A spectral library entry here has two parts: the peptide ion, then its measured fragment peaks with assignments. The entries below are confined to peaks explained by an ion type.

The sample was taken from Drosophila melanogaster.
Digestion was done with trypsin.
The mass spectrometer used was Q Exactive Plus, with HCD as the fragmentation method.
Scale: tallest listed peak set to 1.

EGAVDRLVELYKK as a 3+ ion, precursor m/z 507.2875
x:129.1025 | I:1.00 | ion:y1-H2O
x:130.0864 | I:0.29 | ion:y1-NH3
x:136.0759 | I:0.33 | ion:imm(Y)
x:147.1129 | I:0.42 | ion:y1
x:275.2078 | I:0.23 | ion:y2
x:292.1660 | I:0.17 | ion:internal YK
x:305.6512 | I:0.21 | ion:b6-H2O++
x:438.2711 | I:0.19 | ion:y3
x:501.2830 | I:0.33 | ion:precursor-H2O+++
x:551.3562 | I:0.23 | ion:y4
x:573.3356 | I:0.18 | ion:y9-H2O++
x:582.3433 | I:0.79 | ion:y9++
x:610.2948 | I:0.40 | ion:b6-H2O
x:631.8781 | I:0.40 | ion:y10++
x:662.3876 | I:0.14 | ion:y5-H2O
x:667.3977 | I:0.19 | ion:y11++
x:680.3984 | I:0.43 | ion:y5
x:695.9048 | I:0.15 | ion:y12++
x:723.3760 | I:0.46 | ion:b7-H2O
x:822.4479 | I:0.15 | ion:b8-H2O
x:951.4897 | I:0.14 | ion:b9-H2O
Confidence: 99%

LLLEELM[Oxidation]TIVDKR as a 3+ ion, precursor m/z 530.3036
x:175.1191 | I:0.22 | ion:y1
x:199.1807 | I:1.00 | ion:a2
x:215.1392 | I:0.19 | ion:internal TI
x:227.1755 | I:0.45 | ion:b2
x:243.1339 | I:0.23 | ion:internal LE
x:303.2140 | I:0.54 | ion:y2
x:372.1770 | I:0.15 | ion:internal LEE
x:418.2409 | I:0.08 | ion:y3
x:439.7420 | I:0.06 | ion:y7++
x:485.2616 | I:0.07 | ion:internal LLEE
x:496.2837 | I:0.12 | ion:y8++
x:517.3101 | I:0.14 | ion:y4
x:551.8000 | I:0.06 | ion:y9-H2O++
x:560.8052 | I:0.21 | ion:y9++
x:593.3268 | I:0.08 | ion:y10-CH4SO++
x:616.3221 | I:0.13 | ion:y10-H2O++
x:625.3259 | I:0.28 | ion:y10++
x:630.3943 | I:0.07 | ion:y5
x:649.8697 | I:0.22 | ion:y11-CH4SO++
x:681.8689 | I:0.66 | ion:y11++
x:731.4409 | I:0.21 | ion:y6
x:738.4109 | I:0.18 | ion:y12++
x:814.4791 | I:0.08 | ion:y7-CH4SO
x:878.4774 | I:0.11 | ion:y7
x:927.5631 | I:0.06 | ion:y8-CH4SO
x:991.5591 | I:0.06 | ion:y8
x:1056.6005 | I:0.06 | ion:y9-CH4SO
x:1120.6001 | I:0.07 | ion:y9
Confidence: 99%

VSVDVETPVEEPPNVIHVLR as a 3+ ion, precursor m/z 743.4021
x:159.1130 | I:0.15 | ion:a2
x:169.1336 | I:0.16 | ion:internal PV-CO
x:175.1191 | I:0.12 | ion:y1
x:187.1078 | I:0.32 | ion:b2
x:197.1286 | I:0.14 | ion:internal PV
x:215.1028 | I:0.10 | ion:internal VD
x:229.1184 | I:0.08 | ion:internal VE
x:268.1655 | I:0.12 | ion:b3-H2O
x:302.1346 | I:0.12 | ion:internal SVD
x:326.1712 | I:0.15 | ion:internal PVE
x:383.1925 | I:0.13 | ion:b4-H2O
x:401.2035 | I:0.24 | ion:b4
x:427.2193 | I:0.10 | ion:internal VETP
x:455.2143 | I:0.25 | ion:internal PVEE
x:474.2939 | I:0.10 | ion:y8++
x:482.2601 | I:0.06 | ion:b5-H2O
x:522.8199 | I:0.75 | ion:y9++
x:637.4152 | I:0.10 | ion:y5
x:651.8628 | I:0.06 | ion:y11++
x:749.9227 | I:0.47 | ion:y13++
x:800.4469 | I:0.18 | ion:y14++
x:914.5032 | I:0.06 | ion:y16++
x:947.5797 | I:0.20 | ion:y8
x:972.0135 | I:0.10 | ion:y17++
x:1044.6315 | I:1.00 | ion:y9
x:1173.6748 | I:0.15 | ion:y10
x:1302.7180 | I:0.21 | ion:y11
x:1498.8384 | I:0.15 | ion:y13
Confidence: 99%

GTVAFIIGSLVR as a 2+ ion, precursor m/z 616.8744
x:86.0971 | I:0.23 | ion:imm(L/I)
x:120.0811 | I:0.19 | ion:imm(F)
x:131.0817 | I:0.05 | ion:a2
x:141.0658 | I:0.05 | ion:b2-H2O
x:159.0765 | I:0.10 | ion:b2
x:171.1129 | I:0.05 | ion:internal VA
x:175.1191 | I:0.20 | ion:y1
x:219.1131 | I:0.08 | ion:internal AF
x:233.1650 | I:0.06 | ion:internal FI-CO
x:240.1344 | I:0.69 | ion:b3-H2O
x:258.1450 | I:0.39 | ion:b3
x:261.1600 | I:0.05 | ion:internal FI
x:274.1875 | I:0.07 | ion:y2
x:301.1869 | I:0.08 | ion:a4
x:311.1715 | I:0.07 | ion:b4-H2O
x:318.1815 | I:0.10 | ion:internal VAF
x:329.1821 | I:0.29 | ion:b4
x:332.1969 | I:0.07 | ion:internal AFI
x:387.2717 | I:0.05 | ion:y3
x:448.2556 | I:0.08 | ion:a5
x:458.2400 | I:0.21 | ion:b5-H2O
x:474.3037 | I:0.19 | ion:y4
x:476.2507 | I:0.11 | ion:b5
x:531.3253 | I:0.85 | ion:y5
x:571.3240 | I:0.14 | ion:b6-H2O
x:589.3354 | I:0.05 | ion:b6
x:644.4094 | I:1.00 | ion:y6
x:757.4932 | I:0.85 | ion:y7
x:904.5616 | I:0.91 | ion:y8
x:975.5987 | I:0.57 | ion:y9
x:1074.6691 | I:0.06 | ion:y10
Confidence: 99%

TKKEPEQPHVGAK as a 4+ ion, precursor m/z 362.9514
x:101.0715 | I:0.09 | ion:imm(Q)
x:102.0555 | I:0.11 | ion:imm(E)
x:110.0717 | I:0.26 | ion:imm(H)
x:129.1024 | I:1.00 | ion:y1-H2O
x:130.0864 | I:0.27 | ion:y1-NH3
x:147.1129 | I:0.36 | ion:y1
x:230.1499 | I:0.10 | ion:b2
x:235.1422 | I:0.08 | ion:b4-H2O++
x:244.1474 | I:0.08 | ion:b4++
x:275.1710 | I:0.28 | ion:y3
x:304.6797 | I:0.16 | ion:y6++
x:321.5071 | I:0.12 | ion:y9+++
x:358.4507 | I:0.12 | ion:precursor-H2O++++
x:358.7009 | I:0.14 | ion:precursor-H2O++++ M+1
x:360.1955 | I:0.11 | ion:y7-NH3++
x:374.2401 | I:0.22 | ion:y4
x:449.9169 | I:0.10 | ion:y12+++
x:481.7560 | I:0.15 | ion:y9++
x:538.2798 | I:0.15 | ion:b9++
x:608.3521 | I:0.13 | ion:y6
Confidence: 99%